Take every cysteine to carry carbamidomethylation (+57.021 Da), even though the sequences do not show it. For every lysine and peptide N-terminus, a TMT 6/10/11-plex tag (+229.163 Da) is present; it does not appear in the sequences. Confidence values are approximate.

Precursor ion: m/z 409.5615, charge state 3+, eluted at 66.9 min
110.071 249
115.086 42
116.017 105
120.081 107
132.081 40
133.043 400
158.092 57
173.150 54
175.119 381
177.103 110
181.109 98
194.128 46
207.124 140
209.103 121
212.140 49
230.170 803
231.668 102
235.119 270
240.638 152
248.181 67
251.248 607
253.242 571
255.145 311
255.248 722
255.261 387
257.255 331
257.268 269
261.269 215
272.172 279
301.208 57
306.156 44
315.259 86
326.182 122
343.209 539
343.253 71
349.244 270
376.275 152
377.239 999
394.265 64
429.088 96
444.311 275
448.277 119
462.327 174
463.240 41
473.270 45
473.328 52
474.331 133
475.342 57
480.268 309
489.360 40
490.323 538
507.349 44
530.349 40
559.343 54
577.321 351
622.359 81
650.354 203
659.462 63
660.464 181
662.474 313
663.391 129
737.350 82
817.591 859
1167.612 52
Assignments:
imm H: 110.071
imm F: 120.081
imm C(cam): 133.043
y1-NH3: 158.092
y1: 175.119
whole tag: 230.170
y4²⁺: 240.638
y2-NH3: 255.145
y2: 272.172
int PHA: 306.156
y3-NH3: 326.182
y3: 343.209
a1: 349.244
b1: 377.239
a2: 462.327
y4-NH3: 463.240
y4: 480.268
b2: 490.323
y5: 577.321
a3: 622.359
b3: 650.354
y6: 737.350
First choice: FICPHAPR
Confidence: almost certain, 99%
Modifications: only the fixed ones | Molecular formula: C53[13C]4H88N15[15N]O12S | Mass error: +2.8 ppm | Explained intensity: 47% | Bonds covered: 7 of 7 | Organism: Cyprinodon variegatus | Order not shown by the fragments: none

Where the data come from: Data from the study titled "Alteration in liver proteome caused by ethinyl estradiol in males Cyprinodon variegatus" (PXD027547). Taxonomy: Cyprinodon variegatus. Sample details: run type: fraction series; material: liver; sex: male; TMT mix: 5 ethinyl estradiol 100 ng/L pools and 5 solvent control (DMSO) pools; time: 7 days exposure. For digestion, trypsin was used. Instrument: LTQ Orbitrap Elite.